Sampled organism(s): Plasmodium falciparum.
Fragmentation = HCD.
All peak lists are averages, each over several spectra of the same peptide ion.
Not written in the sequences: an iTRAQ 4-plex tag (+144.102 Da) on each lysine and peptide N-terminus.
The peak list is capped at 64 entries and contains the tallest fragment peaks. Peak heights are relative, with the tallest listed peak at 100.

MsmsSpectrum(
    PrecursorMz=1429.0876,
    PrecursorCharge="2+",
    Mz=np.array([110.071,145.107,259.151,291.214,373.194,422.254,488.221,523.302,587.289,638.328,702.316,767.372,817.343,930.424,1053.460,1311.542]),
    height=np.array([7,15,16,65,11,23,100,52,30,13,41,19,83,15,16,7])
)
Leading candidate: NNDVDDINEEEDEEGNDEDTMK
P(correct): 99%
Could also be: nothing close
Elemental formula: C106[13C]6H173N29[15N]2O54S
Theoretical neutral mass: 2856.1607 Da
Bonds covered: 14 of 21
Residues whose order the peaks leave open: N8-D12, G15-D17
Explained peaks: 145.107 -> whole tag, 259.151 -> b1, 291.214 -> y1, 373.194 -> b2, 422.254 -> y2, 488.221 -> b3, 523.302 -> y3, 587.289 -> b4, 638.328 -> y4, 702.316 -> b5, 767.372 -> y5, 817.343 -> b6, 930.424 -> b7, 1053.460 -> y8, 1311.542 -> y10